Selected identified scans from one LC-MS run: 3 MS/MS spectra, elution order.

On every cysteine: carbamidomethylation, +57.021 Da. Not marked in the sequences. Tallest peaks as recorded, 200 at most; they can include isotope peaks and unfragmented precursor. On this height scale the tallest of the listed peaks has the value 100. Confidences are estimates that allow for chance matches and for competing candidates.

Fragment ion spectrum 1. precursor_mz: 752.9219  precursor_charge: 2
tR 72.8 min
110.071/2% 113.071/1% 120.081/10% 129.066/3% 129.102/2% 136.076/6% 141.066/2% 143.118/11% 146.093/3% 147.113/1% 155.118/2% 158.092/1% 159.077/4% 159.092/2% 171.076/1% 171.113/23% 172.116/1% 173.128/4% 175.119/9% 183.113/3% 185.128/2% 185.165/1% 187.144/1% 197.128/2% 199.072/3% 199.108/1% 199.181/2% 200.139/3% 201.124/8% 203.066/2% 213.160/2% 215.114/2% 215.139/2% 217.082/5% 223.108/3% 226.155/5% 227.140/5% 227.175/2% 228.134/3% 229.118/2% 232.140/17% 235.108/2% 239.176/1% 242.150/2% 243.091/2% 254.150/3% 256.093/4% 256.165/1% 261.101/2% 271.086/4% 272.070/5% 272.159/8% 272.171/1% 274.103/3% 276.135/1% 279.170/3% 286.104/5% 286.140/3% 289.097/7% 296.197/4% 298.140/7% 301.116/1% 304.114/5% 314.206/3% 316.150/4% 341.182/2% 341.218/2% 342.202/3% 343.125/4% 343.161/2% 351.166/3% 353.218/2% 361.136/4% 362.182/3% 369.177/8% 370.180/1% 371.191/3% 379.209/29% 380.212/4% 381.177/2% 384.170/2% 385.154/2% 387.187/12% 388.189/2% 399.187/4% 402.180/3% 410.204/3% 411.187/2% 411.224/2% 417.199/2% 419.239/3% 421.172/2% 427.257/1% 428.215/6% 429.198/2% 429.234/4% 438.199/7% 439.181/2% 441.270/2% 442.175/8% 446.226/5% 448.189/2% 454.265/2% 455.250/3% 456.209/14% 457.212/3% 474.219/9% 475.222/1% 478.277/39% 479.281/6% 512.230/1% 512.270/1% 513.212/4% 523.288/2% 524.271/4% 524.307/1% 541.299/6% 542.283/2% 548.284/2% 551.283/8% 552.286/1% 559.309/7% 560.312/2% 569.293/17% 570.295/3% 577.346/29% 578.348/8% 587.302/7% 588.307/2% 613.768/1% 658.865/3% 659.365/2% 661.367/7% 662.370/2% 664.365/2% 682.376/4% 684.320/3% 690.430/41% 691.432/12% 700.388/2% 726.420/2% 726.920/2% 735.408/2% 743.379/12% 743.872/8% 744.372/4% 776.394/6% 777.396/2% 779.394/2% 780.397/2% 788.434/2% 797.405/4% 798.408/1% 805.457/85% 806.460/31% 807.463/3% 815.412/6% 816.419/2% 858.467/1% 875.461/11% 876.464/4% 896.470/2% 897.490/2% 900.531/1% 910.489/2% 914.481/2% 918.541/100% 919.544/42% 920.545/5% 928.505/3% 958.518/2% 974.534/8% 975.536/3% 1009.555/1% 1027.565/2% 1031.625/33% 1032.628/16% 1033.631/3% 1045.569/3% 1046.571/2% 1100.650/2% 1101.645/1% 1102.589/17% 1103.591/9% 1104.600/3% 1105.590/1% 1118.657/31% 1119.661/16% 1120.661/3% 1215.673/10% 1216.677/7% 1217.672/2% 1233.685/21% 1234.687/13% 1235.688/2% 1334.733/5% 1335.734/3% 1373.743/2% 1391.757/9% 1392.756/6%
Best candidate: LGTN[Deamidated]SLLDLVVFGR
Assignment confidence: 99%
PTMs: deamidation on N4; Calculated monoisotopic mass: 1503.8297 Da; Explained intensity: 74%; Backbone bonds with an ion: 13 of 13
Matched peaks:
ion	m/z
y1	175.119
y2	232.140
y3	379.209
y4	478.277
y5	577.346
y6	690.430
y7	805.457
y8	918.541
y9	1031.625
y10	1118.657
y11	1233.685
y12	1334.733
y13	1391.757
b2	171.113
b3	272.159
b4	387.187
b5	474.219
b6	587.302
b7	700.388
b8	815.412
b9	928.505
b10	1027.565
y1-17	158.092
y2-17	215.114
y3-17	362.182
y7-17	788.434
y8-18	900.531
y10-18	1100.650
y11-18	1215.673
y12-18^2	658.865
y13-18	1373.743
b3-18	254.150
b4-18	369.177
b5-18	456.209
b6-18	569.293
b7-18	682.376
b8-18	797.405
b9-18	910.489
b10-18	1009.555
a2	143.118
a5	446.226
a6	559.309
internal GT-18	141.066
internal GT	159.077
internal SL-28	173.128
internal SL-18	183.113
internal LV-28	185.165
internal TN[Deamidated]-18	199.072
internal LL-28	199.181
internal SL	201.124
internal N[Deamidated]S	203.066
internal LV	213.160
internal TN[Deamidated]	217.082
internal LL	227.175
internal LD	229.118
internal GTN[Deamidated]-18	256.093
internal GTN[Deamidated]	274.103
internal TN[Deamidated]S-18	286.104
internal SLL-18	296.197
internal N[Deamidated]SL-18	298.140
internal TN[Deamidated]S	304.114
internal SLL	314.206
internal N[Deamidated]SL	316.150
internal LLD	342.202
internal GTN[Deamidated]S	361.136
internal TN[Deamidated]SL	417.199
internal DLVV	427.257
internal N[Deamidated]SLL	429.234
internal LDLV	441.270
imm. F	120.081
b2+i	172.116
b4-18+i	370.180
y3+i	380.212
b4+i	388.189
b5-18+i	457.212
b5+i	475.222
y4+i	479.281
a6+i	560.312
b6-18+i	570.295
y5+i	578.348
b6+i	588.307
y12-18^2+i	659.365
y6+i	691.432
b8-18+i	798.408
y7+i	806.460
y7+2i	807.463
b8+i	816.419
y8+i	919.544
y8+2i	920.545
y9+i	1032.628
y9+2i	1033.631
y10-18+i	1101.645
y10+i	1119.661
y10+2i	1120.661
y11-18+i	1216.677
y11-18+2i	1217.672
y11+i	1234.687
y11+2i	1235.688
y12+i	1335.734
y13+i	1392.756

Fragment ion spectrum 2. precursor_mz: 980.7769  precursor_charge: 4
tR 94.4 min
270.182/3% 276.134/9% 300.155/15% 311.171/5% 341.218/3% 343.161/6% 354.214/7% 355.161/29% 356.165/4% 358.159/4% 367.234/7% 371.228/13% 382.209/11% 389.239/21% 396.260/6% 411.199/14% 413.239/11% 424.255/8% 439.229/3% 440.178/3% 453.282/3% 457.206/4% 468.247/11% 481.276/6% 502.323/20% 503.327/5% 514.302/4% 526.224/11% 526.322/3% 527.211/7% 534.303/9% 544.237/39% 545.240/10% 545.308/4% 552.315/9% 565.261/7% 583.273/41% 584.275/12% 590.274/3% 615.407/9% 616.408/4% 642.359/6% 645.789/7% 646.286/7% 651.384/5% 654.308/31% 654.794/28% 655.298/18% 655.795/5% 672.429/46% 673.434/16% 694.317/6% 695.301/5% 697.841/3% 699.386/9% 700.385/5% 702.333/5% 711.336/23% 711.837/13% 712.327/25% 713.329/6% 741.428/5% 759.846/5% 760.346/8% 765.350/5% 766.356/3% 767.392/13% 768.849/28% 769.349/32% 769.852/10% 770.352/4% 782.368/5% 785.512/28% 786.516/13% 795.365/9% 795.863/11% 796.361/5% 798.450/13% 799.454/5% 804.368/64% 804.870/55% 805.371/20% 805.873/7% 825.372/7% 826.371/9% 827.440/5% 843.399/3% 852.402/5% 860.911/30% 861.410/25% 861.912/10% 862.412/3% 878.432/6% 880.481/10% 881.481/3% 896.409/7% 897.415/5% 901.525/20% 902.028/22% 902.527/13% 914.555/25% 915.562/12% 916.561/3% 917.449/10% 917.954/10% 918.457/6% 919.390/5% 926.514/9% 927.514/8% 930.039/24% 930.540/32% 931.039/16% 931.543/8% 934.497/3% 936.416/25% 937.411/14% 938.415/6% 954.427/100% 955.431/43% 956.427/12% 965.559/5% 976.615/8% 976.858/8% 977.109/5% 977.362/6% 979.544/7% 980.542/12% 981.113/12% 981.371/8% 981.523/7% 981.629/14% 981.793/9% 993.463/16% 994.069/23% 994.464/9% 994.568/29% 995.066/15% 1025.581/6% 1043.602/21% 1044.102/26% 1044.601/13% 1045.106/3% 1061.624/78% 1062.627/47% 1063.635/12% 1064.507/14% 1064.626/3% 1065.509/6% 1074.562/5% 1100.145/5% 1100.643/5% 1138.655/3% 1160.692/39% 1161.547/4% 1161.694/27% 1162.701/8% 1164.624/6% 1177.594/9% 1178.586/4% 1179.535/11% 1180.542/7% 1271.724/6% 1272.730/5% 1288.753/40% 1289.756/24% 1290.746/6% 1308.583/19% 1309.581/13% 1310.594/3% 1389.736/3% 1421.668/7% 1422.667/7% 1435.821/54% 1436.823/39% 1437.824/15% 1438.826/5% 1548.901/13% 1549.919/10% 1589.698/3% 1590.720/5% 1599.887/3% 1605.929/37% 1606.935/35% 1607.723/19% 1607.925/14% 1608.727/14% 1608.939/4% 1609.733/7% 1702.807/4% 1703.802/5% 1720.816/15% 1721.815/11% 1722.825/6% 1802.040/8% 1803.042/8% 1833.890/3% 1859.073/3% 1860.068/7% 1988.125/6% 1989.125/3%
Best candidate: QVDGGSPAGGQPQEIDALIVGAGPVGLFQVFELGLLEIK selected as M+1
Assignment confidence: 99%
PTMs: none; Calculated monoisotopic mass: 3918.0779 Da; Explained intensity: 67%; Backbone bonds with an ion: 29 of 38
Matched peaks:
ion	m/z
y3	389.239
y4	502.323
y5	615.407
y6	672.429
y7	785.512
y8	914.555
y9	1061.624
y10	1160.692
y11	1288.753
y12	1435.821
y13	1548.901
y14	1605.929
y16	1802.040
y16^2	901.525
y17	1859.073
y17^2	930.039
y18^2	965.559
y19^2	994.069
y20^2	1043.602
y21^2	1100.145
b3	343.161
b5	457.206
b6	544.237
b8	712.327
b9	769.349
b10	826.371
b11	954.427
b13	1179.535
b14	1308.583
b15	1421.668
b17	1607.723
b18	1720.816
b19	1833.890
y3-18	371.228
y11-17	1271.724
b5-17	440.178
b6-18	526.224
b6-17	527.211
b8-18	694.317
b8-17	695.301
b11-18	936.416
b18-18	1702.807
b18-17	1703.802
internal IVG	270.182
internal FQ	276.134
internal IDA	300.155
internal GPVG	311.171
internal IVGA	341.218
internal PQE	355.161
internal EID	358.159
internal PVGL	367.234
internal GQPQ	411.199
internal IDAL	413.239
internal PQEI	468.247
internal PVGLF	514.302
internal PQEID	583.273
internal PVGLFQ	642.359
internal PQEIDA	654.308
internal PQE+i	356.165
y4+i	503.327
b6+i	545.240
internal PQEID+i	584.275
y5+i	616.408
y6+i	673.434
b8+i	713.329
b9+i	770.352
y7+i	786.516
y16^2+i	902.028
y16^2+2i	902.527
y8+i	915.562
y8+2i	916.561
y17^2+i	930.540
y17^2+2i	931.039
y17^2+3i	931.543
b11-18+i	937.411
b11-18+2i	938.415
b11+i	955.431
b11+2i	956.427
y19^2+i	994.568
y19^2+2i	995.066
y20^2+i	1044.102
y20^2+2i	1044.601
y20^2+3i	1045.106
y9+i	1062.627
y9+2i	1063.635
y21^2+i	1100.643
y10+i	1161.694
y10+2i	1162.701
b13+i	1180.542
y11-17+i	1272.730
y11+i	1289.756
b14+i	1309.581
b14+2i	1310.594
b15+i	1422.667
y12+i	1436.823
y12+2i	1437.824
y12+3i	1438.826
y14+i	1606.935
y14+2i	1607.925
b17+i	1608.727
y14+3i	1608.939
b17+2i	1609.733
b18+i	1721.815
b18+2i	1722.825
y16+i	1803.042
y17+i	1860.068

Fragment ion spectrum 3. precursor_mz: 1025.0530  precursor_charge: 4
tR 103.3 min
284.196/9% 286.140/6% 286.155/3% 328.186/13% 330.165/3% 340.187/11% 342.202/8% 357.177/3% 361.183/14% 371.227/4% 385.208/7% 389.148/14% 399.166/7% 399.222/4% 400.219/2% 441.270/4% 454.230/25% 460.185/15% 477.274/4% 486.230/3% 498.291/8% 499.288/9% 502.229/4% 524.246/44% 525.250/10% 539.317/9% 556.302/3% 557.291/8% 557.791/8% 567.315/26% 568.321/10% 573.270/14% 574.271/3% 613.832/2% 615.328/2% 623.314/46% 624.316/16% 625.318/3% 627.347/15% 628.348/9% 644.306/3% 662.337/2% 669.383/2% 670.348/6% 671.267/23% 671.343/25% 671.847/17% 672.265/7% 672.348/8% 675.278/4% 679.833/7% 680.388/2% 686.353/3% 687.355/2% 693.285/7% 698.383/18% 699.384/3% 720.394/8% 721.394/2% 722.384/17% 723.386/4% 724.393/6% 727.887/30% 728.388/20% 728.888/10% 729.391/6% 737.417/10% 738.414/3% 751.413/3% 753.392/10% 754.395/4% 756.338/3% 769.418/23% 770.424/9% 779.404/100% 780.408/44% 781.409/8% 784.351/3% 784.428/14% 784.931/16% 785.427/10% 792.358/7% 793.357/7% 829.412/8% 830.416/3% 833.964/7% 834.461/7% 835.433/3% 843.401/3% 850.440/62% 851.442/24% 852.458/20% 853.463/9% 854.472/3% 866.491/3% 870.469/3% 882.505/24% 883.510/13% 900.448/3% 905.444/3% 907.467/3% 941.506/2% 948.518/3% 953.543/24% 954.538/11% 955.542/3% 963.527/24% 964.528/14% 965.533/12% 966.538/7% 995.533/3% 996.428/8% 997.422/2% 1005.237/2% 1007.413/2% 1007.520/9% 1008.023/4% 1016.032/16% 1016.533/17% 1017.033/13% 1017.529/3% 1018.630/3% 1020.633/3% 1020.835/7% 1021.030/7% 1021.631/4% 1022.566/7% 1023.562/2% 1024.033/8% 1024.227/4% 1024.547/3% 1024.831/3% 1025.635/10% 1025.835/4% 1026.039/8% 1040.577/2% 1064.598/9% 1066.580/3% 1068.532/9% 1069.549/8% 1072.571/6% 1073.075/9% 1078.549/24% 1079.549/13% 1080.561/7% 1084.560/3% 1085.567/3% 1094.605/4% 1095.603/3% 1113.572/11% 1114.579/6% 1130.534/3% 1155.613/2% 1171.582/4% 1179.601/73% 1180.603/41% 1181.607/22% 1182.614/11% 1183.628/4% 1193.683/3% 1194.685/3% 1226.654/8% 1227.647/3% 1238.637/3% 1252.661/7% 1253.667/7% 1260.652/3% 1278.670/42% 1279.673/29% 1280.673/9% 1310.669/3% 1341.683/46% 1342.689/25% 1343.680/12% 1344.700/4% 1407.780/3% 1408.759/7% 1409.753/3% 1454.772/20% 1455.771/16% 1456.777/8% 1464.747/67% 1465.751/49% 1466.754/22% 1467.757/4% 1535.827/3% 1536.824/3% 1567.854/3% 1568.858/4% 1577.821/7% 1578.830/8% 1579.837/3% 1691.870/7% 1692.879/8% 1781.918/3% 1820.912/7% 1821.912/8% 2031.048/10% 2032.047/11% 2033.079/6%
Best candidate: LVASGAGAAALACLDLLVDIGLPIENIWVTDLAGVVYEGR selected as M+2
Assignment confidence: 99%
PTMs: only the fixed ones; Calculated monoisotopic mass: 4094.1762 Da; Explained intensity: 70%; Backbone bonds with an ion: 29 of 39
Matched peaks:
ion	m/z
y3	361.183
y4	524.246
y5	623.314
y6	722.384
y7	779.404
y8	850.440
y9	963.527
y10	1078.549
y11	1179.601
y12	1278.670
y13	1464.747
y14	1577.821
y15	1691.870
y16	1820.912
y18	2031.048
y18^2	1016.032
y19^2	1072.571
b3	284.196
b4	371.227
b6	499.288
b8	627.347
b9	698.383
b10	769.418
b11	882.505
b12	953.543
b13	1113.572
b14	1226.654
b15	1341.683
b16	1454.772
b17	1567.854
y12-18	1260.652
y18-17^2	1007.520
b10-18	751.413
parent^4	1024.547
internal DIG	286.140
internal WV	286.155
internal LVD	328.186
internal TDL	330.165
internal PIE	340.187
internal LDL	342.202
internal IEN	357.177
internal VDIG	385.208
internal CLD	389.148
internal DIGL	399.222
internal DLLV	441.270
internal PIEN	454.230
internal ACLD	460.185
internal CLDL	502.229
internal PIENI	567.315
internal PIENIW	753.392
y4+i	525.250
internal PIENI+i	568.321
y5+i	624.316
y5+2i	625.318
b8+i	628.348
b9+i	699.384
y6+i	723.386
y6+2i	724.393
internal PIENIW+i	754.395
b10+i	770.424
y7+i	780.408
y7+2i	781.409
y8+i	851.442
b11+i	883.510
b12+i	954.538
b12+2i	955.542
y9+i	964.528
y9+2i	965.533
y9+3i	966.538
y18-17^2+i	1008.023
y18^2+i	1016.533
y18^2+2i	1017.033
y18^2+3i	1017.529
y19^2+i	1073.075
y10+i	1079.549
y10+2i	1080.561
b13+i	1114.579
y11+i	1180.603
y11+2i	1181.607
y11+3i	1182.614
b14+i	1227.647
y12+i	1279.673
y12+2i	1280.673
b15+i	1342.689
b16+i	1455.771
b16+2i	1456.777
y13+i	1465.751
y13+2i	1466.754
y13+3i	1467.757
b17+i	1568.858
y14+i	1578.830
y14+2i	1579.837
y15+i	1692.879
y16+i	1821.912
y18+i	2032.047

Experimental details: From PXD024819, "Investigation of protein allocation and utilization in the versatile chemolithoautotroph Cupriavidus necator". Sampled organism(s): Cupriavidus necator H16. The sample was digested using trypsin. Precursors were fragmented using HCD; instrument: Q Exactive HF.